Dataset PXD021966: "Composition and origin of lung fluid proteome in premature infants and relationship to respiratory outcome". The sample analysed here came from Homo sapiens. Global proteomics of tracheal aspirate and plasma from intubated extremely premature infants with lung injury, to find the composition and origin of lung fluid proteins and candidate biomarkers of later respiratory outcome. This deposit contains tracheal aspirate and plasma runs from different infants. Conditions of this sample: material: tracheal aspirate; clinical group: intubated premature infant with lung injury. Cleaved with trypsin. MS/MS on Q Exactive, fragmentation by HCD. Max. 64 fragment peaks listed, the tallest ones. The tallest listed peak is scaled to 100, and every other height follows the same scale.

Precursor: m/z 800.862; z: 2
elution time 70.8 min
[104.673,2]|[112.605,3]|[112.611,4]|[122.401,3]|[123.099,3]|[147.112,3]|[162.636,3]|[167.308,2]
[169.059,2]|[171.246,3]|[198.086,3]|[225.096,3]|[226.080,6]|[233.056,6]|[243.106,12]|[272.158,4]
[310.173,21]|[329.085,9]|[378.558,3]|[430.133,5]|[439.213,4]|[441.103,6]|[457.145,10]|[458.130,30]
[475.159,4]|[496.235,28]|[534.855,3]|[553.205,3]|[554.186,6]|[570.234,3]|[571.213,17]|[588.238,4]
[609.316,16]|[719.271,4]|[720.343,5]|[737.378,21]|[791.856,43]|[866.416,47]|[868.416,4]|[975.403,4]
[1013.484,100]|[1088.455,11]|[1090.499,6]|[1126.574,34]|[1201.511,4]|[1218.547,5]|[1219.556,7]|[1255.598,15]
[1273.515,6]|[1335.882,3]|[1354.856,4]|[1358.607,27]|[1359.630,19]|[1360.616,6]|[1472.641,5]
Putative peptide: QNCELFEQLGEYK
Conf.: very high, 99%
Modified residues: none | Calculated monoisotopic mass: 1599.7239 Da | Intensity explained: 79% | Bond coverage: 12 of 12 | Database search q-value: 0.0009 | Source protein: Albumin (ALB, P02768) | Species: Homo sapiens
Annotation: y1 at 147.112 | y2 at 310.173 | y3 at 439.213 | y4 at 496.235 | y5 at 609.316 | y6 at 737.378 | y7 at 866.416 | y8 at 1013.484 | y9 at 1126.574 | y10 at 1255.598 | y11 at 1358.607 | y12 at 1472.641 | b2 at 243.106 | b4 at 475.159 | b5 at 588.238 | y6-NH3 at 720.343 | b2-H2O at 225.096 | b2-NH3 at 226.080 | b3-NH3 at 329.085 | b4-H2O at 457.145 | b4-NH3 at 458.130 | b5-H2O at 570.234 | b5-NH3 at 571.213 | b9-NH3 at 1088.455 | p-H2O^2 at 791.856 | internal CE at 233.056